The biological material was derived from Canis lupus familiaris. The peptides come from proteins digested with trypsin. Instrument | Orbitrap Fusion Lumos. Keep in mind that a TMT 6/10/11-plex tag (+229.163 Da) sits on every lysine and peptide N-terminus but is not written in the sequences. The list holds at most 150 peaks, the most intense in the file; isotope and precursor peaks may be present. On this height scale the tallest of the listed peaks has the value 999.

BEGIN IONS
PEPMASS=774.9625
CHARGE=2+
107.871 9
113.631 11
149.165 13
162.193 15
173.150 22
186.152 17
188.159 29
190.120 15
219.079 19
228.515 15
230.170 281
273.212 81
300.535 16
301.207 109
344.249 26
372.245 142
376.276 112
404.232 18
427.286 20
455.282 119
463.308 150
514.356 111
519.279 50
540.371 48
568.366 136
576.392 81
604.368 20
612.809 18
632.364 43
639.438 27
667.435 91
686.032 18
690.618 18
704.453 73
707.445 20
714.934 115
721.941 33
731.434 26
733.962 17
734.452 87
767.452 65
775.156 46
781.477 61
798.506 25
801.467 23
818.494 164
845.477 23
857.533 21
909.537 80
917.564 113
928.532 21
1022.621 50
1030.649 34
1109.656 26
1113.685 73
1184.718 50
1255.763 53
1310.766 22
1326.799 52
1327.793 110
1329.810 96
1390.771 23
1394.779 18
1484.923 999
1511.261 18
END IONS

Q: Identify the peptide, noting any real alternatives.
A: AAM(+15.99)IVNQLSK
Confidence in the match: 99%
Alternative assignments: none in contention

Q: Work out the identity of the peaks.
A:
  230.170 cleaved tag
  273.212 a1
  301.207 b1
  344.249 a2
  372.245 b2
  376.276 y1
  455.282 b3-CH4SO
  463.308 y2
  519.279 b3
  568.366 b4-CH4SO
  576.392 y3
  604.368 a4
  632.364 b4
  667.435 b5-CH4SO
  704.453 y4
  731.434 b5
  781.477 b6-CH4SO
  801.467 y5-NH3
  818.494 y5
  845.477 b6
  909.537 b7-CH4SO
  917.564 y6
  1022.621 b8-CH4SO
  1030.649 y7
  1109.656 b9-CH4SO
  1113.685 y8-CH4SO
  1184.718 y9-CH4SO

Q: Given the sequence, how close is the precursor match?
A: The m/z calculates to 774.9628, so the error is -0.4 ppm.

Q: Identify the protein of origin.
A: Junction plakoglobin (JUP, A0A8I3NL10), residues 168 to 177.

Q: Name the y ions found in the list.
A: y1, y2, y3, y4, y5, y6 and y7.